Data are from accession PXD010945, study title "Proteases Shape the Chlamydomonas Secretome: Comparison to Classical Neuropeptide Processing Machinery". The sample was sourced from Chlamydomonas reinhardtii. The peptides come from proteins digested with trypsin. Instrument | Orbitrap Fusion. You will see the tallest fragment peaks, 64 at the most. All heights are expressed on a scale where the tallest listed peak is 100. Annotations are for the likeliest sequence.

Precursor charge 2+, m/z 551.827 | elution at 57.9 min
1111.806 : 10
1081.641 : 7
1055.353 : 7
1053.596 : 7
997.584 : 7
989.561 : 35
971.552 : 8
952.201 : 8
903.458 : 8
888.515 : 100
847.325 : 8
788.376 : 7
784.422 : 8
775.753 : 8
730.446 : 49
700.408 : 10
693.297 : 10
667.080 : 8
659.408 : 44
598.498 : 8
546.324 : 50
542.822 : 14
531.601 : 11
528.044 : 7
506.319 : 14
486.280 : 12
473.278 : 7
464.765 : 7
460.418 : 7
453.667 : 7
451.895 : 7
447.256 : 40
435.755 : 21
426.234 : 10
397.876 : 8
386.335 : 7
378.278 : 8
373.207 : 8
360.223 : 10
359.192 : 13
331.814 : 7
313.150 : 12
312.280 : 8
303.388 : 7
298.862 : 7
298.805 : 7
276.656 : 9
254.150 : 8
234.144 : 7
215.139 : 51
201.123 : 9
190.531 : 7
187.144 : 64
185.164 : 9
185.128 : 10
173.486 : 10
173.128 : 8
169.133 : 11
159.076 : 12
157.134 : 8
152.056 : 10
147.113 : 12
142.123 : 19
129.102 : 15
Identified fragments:
147.113 y1
360.223 y3
447.256 y4
546.324 y5
659.408 y6
730.446 y7
888.515 y9
989.561 y10
215.139 b2
373.207 b4
129.102 y1-H2O
435.755 y9-H2O++
971.552 y10-H2O
486.280 y10-H2O++
254.150 b3-H2O
426.234 b5-H2O
187.144 a2
542.822 prec-H2O++
157.134 int(AL-CO)
159.076 int(TG)
185.128 int(AL)
Interpretation: LTGTALVSNVK [99%]
Calculated mass: 1101.6394 Da; Matched intensity: 61%; Bond coverage: 8 of 10; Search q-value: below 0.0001; From protein: Plastid lipid-associated protein/fibrillin conserved domain-containing protein (CHLRE_16g674800v5, A0A2K3CVH1); Residues: 125-135; Measured neutral mass: 1101.639 Da; Order taken from the database: G3-T4, N9-V10